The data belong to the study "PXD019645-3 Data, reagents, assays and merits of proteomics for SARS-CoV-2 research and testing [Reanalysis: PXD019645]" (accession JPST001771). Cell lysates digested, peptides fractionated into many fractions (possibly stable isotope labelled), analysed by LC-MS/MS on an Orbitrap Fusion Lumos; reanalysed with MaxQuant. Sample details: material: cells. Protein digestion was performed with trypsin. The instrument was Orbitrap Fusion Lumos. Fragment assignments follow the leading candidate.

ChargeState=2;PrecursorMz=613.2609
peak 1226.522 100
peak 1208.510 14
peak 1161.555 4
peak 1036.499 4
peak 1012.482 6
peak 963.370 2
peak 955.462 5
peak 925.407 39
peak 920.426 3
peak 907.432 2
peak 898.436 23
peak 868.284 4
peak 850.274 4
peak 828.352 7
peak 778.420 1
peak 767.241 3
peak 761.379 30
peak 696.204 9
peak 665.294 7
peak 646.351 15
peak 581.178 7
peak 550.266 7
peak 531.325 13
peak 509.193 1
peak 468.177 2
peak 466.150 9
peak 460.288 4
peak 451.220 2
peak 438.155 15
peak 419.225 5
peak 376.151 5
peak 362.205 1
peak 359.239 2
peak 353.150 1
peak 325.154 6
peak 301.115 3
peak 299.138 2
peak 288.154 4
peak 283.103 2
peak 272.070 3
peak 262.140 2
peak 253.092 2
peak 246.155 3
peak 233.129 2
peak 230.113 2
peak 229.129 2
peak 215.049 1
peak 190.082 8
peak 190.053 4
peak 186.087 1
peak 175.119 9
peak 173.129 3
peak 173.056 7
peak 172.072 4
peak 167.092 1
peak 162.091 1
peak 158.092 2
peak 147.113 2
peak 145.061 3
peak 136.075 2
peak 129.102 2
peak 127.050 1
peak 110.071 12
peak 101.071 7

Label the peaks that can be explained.
147.113 [y1 +K], 362.205 [y4 +GSA], 419.225 [y5 +G], 550.266 [y6 +M], 665.294 [y7 +D], 828.352 [y8 +Y], 925.407 [y9 +P], 173.056 [b2 +DG], 301.115 [b3 +Q], 129.102 [y1-H2O], 288.154 [y3-NH3], 283.103 [b3-H2O], 145.061 [a2], 101.071 [immonium Q], 136.075 [immonium Y]

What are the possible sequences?
DGQPYDMGGSAK
How sure: very strong, 99%

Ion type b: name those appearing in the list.
b2 and b3.

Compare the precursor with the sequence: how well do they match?
Error -0.7 ppm vs. calculated m/z 613.2613.

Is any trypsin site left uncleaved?
No, none.